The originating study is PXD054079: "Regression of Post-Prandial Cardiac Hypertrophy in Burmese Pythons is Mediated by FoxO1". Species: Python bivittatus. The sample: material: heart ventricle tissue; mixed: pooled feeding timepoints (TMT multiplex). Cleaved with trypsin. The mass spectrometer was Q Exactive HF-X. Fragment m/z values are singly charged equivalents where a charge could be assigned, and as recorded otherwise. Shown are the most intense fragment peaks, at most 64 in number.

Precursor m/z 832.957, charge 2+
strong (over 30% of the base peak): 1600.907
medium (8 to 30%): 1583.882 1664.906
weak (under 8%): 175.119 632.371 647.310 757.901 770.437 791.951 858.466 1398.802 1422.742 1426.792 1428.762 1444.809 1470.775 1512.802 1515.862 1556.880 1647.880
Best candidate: (tmtpro)-AM(ox)QRPETAATLR - 90%
PTMs: a TMTpro tag on the N-terminus and oxidation on M2; Calculated monoisotopic mass: 1663.9000 Da; Intensity explained: 19%; Bonds covered: 3 of 11; Taxon: Python bivittatus; Neutral mass: 1663.899 Da
Annotation:
y1+	175.119
y6+	632.371
y8+	858.466
b11-CH4SO+	1426.792
p+	1664.906